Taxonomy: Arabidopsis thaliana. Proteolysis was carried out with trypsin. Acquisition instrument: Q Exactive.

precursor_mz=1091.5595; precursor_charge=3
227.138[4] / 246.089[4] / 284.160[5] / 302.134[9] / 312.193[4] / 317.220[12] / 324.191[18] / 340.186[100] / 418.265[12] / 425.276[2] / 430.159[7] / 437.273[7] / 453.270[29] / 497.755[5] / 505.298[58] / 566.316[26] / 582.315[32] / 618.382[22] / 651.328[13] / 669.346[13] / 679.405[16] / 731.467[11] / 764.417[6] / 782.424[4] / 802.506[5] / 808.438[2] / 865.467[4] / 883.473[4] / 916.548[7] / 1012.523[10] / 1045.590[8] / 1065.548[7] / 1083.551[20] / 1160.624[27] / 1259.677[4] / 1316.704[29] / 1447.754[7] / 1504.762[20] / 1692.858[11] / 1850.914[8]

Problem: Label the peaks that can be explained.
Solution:
y3 +LGK: 317.220
y4 +T: 418.265
y5 +S: 505.298
y6 +I: 618.382
y7 +L: 731.467
y8 +A: 802.506
y9 +N: 916.548
y10 +E: 1045.590
y11 +D: 1160.624
y12 +V: 1259.677
y13 +G: 1316.704
y14 +M: 1447.754
y15 +G: 1504.762
y17 +GM: 1692.858
y19 +SA: 1850.914
b2 +(ac)-AL: 227.138
b3 +P: 324.191
b4 +L: 437.273
b5 +E: 566.316
b6 +L: 679.405
b7 +E: 808.438
int(GMG): 246.089
int(TEA): 302.134
int(PLE): 340.186
int(DENA): 430.159
int(LPLE): 453.270
int(PLELE): 582.315
int(PLELES): 669.346

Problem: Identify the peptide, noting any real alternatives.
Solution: (ac)-ALPLELESLTEAISAGMGMGVDENALISTLGK
ID confidence: secure, 99%

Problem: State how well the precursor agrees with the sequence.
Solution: Theory gives m/z 1091.5595; the error is then 0.0 ppm.

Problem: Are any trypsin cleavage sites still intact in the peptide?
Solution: Zero missed sites.